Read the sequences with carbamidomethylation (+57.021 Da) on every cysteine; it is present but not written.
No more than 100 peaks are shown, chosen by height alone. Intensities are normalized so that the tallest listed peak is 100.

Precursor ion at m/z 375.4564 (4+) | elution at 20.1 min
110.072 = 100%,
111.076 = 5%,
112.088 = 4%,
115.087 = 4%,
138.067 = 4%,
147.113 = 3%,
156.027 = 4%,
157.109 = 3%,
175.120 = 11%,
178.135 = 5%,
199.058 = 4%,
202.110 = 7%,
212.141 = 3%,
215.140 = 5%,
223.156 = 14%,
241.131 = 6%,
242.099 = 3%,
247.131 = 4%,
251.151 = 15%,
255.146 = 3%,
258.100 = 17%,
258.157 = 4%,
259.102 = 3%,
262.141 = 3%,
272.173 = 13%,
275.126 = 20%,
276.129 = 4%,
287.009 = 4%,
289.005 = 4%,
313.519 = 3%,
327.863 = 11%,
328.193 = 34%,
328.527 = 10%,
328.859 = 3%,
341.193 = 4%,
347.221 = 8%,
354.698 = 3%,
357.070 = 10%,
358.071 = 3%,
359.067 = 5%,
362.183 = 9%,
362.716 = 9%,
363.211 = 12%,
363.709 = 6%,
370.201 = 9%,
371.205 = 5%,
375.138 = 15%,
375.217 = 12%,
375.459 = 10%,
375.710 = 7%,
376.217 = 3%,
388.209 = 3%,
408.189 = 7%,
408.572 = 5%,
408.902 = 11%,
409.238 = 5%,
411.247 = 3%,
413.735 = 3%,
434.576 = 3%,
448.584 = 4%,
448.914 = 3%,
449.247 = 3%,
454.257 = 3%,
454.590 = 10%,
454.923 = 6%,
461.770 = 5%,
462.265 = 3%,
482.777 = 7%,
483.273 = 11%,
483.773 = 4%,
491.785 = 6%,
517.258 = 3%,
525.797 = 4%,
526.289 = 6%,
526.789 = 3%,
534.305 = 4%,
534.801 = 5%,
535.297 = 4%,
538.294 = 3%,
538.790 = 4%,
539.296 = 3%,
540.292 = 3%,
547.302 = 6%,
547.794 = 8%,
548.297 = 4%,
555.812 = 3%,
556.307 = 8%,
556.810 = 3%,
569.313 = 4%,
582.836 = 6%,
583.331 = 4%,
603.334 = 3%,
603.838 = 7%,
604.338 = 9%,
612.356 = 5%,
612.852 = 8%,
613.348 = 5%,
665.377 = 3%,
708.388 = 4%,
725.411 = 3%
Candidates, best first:
1. HHLETRPAQ(+0.98)RPR [99%]
Modified residues: deamidation on Q9
Elemental formula: C63H103N25O18
Theoretical neutral mass: 1497.7913 Da
Precursor error: +3.5 ppm
Explained intensity: 62%
Cleavages seen: 7 of 11
Protein match: Tyrosine 3-monooxygenase (TH, P07101)
Location: 142-153
Residues whose order the peaks leave open: T5-R6, P7-R10
Peak labels:
* 110.072 = immonium H
* 111.076 = immonium H iso1
* 112.088 = immonium R-17
* 138.067 = b2^2
* 157.109 = y1-18
* 175.120 = y1
* 223.156 = HL-28 internal
* 247.131 = a2
* 251.151 = HL internal
* 255.146 = y2-17
* 258.157 = TR internal
* 272.173 = y2
* 275.126 = b2
* 276.129 = b2 iso1
* 328.193 = y8^3
* 328.527 = y8^3 iso1
* 328.859 = y8^3 iso2
* 341.193 = y11^4
* 354.698 = y6-17^2
* 363.211 = y6^2
* 363.709 = y6^2 iso1
* 370.201 = b3-18
* 375.459 = p^4
* 375.710 = p^4 iso1
* 388.209 = b3
* 408.902 = y10^3
* 409.238 = y10^3 iso1
* 411.247 = y3-17
* 454.590 = y11^3
* 454.923 = y11^3 iso1
* 482.777 = y8-18^2
* 483.273 = y8-17^2
* 483.773 = y8-17^2 iso1
* 491.785 = y8^2
* 517.258 = b4
* 540.292 = y4-17
* 547.302 = y9-18^2
* 547.794 = y9-17^2
* 548.297 = y9-17^2 iso1
* 556.307 = y9^2
* 556.810 = y9^2 iso1
* 603.838 = y10-18^2
* 604.338 = y10-17^2
* 612.852 = y10^2
* 708.388 = y6-17
* 725.411 = y6

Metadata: Species of origin: Homo sapiens. Fragment ions were generated by HCD.